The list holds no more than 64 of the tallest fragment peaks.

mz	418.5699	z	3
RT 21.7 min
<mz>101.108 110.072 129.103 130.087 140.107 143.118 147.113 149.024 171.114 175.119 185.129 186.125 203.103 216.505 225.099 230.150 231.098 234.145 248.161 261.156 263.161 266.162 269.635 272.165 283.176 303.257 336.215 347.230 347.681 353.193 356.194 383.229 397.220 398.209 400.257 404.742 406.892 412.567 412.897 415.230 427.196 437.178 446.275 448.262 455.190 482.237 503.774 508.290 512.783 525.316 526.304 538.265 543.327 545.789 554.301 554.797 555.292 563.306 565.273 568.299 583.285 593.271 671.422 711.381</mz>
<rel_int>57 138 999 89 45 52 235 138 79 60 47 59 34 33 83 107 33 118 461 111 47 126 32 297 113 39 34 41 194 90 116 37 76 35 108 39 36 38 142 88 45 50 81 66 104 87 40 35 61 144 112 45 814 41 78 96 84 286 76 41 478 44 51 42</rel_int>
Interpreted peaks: 147.11 y1 +K; 261.16 y2 +N; 446.28 y4 +GK; 543.33 y5 +P; 272.17 y5^2; 671.42 y6 +K; 336.22 y6^2; 404.74 y7^2 +H; 448.26 y8^2 +S; 512.78 y9^2 +E; 563.31 y10^2 +T; 230.15 b2 +KT; 583.29 b5 +ESH; 711.38 b6 +K; 356.19 b6^2; 554.30 b10^2; 129.10 y1-H2O; 130.09 y1-NH3; 526.30 y5-NH3; 503.77 y9-H2O^2; 554.80 y10-NH3^2; 565.27 b5-H2O; 347.68 b6-NH3^2; 545.79 b10-NH3^2; 101.11 a1; 555.29 a5; 412.57 precursor-H2O^3; 412.90 precursor-NH3^3; 186.13 int(GK); 203.10 int(TE-CO); 225.10 int(SH); 231.10 int(TE); 266.16 int(HK); 283.18 int(KPG); 353.19 int(SHK); 397.22 int(PGKN); 455.19 int(TESH); 482.24 int(ESHK); 110.07 immonium H
Proposed sequence: KTESHKPGKNK
Assignment confidence: 0.99
Modifications: none; Calculated monoisotopic mass: 1252.6888 Da; Mass error: -0.7 ppm; Backbone bonds with an ion: 9 of 10; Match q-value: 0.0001; Protein match: Histone H2A type 2-B (H2AC21, Q8IUE6); Protein positions: 120-130; Precursor neutral mass: 1252.688 Da

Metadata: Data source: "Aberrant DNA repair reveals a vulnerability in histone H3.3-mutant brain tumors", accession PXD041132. The sample was taken from Homo sapiens. Protease used: trypsin. Acquisition details: instrument Q Exactive HF, fragmentation HCD.